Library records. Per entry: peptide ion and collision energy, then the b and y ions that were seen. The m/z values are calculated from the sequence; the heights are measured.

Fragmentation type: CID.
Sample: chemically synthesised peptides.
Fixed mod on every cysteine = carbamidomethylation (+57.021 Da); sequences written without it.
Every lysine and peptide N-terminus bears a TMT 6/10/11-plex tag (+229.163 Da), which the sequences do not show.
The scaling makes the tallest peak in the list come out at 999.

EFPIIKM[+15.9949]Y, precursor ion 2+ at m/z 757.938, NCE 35
(329.117, 10) = y2
(359.213, 779) = b1
(505.301, 50) = y6^2+
(506.281, 999) = b2
(578.836, 110) = y7^2+
(593.884, 480) = b6^2+
(603.334, 60) = b3
(667.401, 460) = b7^2+
(686.374, 220) = y3
(716.418, 290) = b4
(799.459, 130) = y4
(829.502, 310) = b5
(912.543, 40) = y5
(1009.595, 749) = y6
(1156.664, 330) = y7
(1186.760, 20) = b6

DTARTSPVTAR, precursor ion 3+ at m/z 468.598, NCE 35
(175.119, 150) = y1
(246.156, 20) = y2
(272.166, 90) = y5^2+
(315.682, 30) = y6^2+
(337.195, 220) = b4^2+
(345.197, 370) = b1
(347.204, 100) = y3
(366.206, 40) = y7^2+
(387.719, 40) = b5^2+
(431.235, 110) = b6^2+
(444.257, 30) = y8^2+
(446.245, 140) = b2
(479.775, 50) = y9^2+
(517.282, 120) = b3
(529.296, 230) = b8^2+
(530.299, 999) = y10^2+
(543.325, 420) = y5
(579.819, 490) = b9^2+
(615.338, 290) = b10^2+
(630.357, 140) = y6
(731.405, 190) = y7

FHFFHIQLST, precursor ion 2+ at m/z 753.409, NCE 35
(377.239, 20) = b1
(448.240, 30) = y4
(473.250, 230) = b5^2+
(514.298, 30) = b2
(529.792, 220) = b6^2+
(561.324, 20) = y5
(565.293, 10) = y9^2+
(593.822, 999) = b7^2+
(650.364, 869) = b8^2+
(661.366, 90) = b3
(693.880, 230) = b9^2+
(698.383, 70) = y6
(808.434, 130) = b4
(845.452, 20) = y7
(945.493, 140) = b5
(992.520, 20) = y8
(1058.577, 200) = b6
(1129.579, 10) = y9

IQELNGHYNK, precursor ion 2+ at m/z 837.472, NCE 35
(343.254, 500) = b1
(376.276, 549) = y1
(471.313, 599) = b2
(490.319, 749) = y2
(511.285, 150) = b7^2+
(592.817, 100) = b8^2+
(600.355, 999) = b3
(649.838, 300) = b9^2+
(653.382, 999) = y3
(713.440, 699) = b4
(790.441, 400) = y4
(827.482, 649) = b5
(847.462, 699) = y5
(884.504, 500) = b6
(961.505, 899) = y6
(1021.563, 749) = b7
(1074.589, 899) = y7
(1184.626, 549) = b8
(1203.632, 450) = y8
(1298.669, 400) = b9
(1331.691, 500) = y9

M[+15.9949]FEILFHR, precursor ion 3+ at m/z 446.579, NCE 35
(175.119, 90) = y1
(230.127, 120) = y3^2+
(286.669, 270) = y4^2+
(312.178, 270) = y2
(343.211, 310) = y5^2+
(377.206, 90) = b1
(407.732, 20) = y6^2+
(459.246, 999) = y3
(524.274, 180) = b2
(572.330, 619) = y4
(582.310, 100) = b7^2+
(653.317, 529) = b3
(685.414, 230) = y5
(766.401, 500) = b4
(879.485, 70) = b5
(1026.553, 20) = b6

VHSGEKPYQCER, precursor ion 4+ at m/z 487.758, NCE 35
(175.119, 80) = y1
(233.652, 230) = b2^2+
(277.168, 90) = b3^2+
(296.629, 170) = y4^2+
(304.162, 30) = y2
(305.679, 90) = b4^2+
(329.239, 160) = b1
(366.222, 699) = b6^3+
(370.200, 210) = b5^2+
(378.161, 30) = y5^2+
(398.573, 100) = b7^3+
(403.880, 90) = y7^3+
(426.687, 999) = y6^2+
(446.894, 140) = y8^3+
(452.927, 120) = b8^3+
(464.192, 210) = y3
(466.298, 460) = b2
(495.614, 70) = b9^3+
(548.829, 739) = b6^2+
(553.330, 20) = b3
(591.971, 50) = b11^3+
(592.251, 360) = y4
(597.356, 80) = b7^2+
(605.316, 410) = y7^2+
(610.351, 20) = b4
(669.837, 210) = y8^2+
(678.887, 30) = b8^2+
(698.348, 320) = y9^2+
(739.394, 30) = b5
(741.864, 450) = y10^2+
(742.917, 140) = b9^2+
(755.314, 100) = y5
(822.932, 10) = b10^2+
(852.367, 410) = y6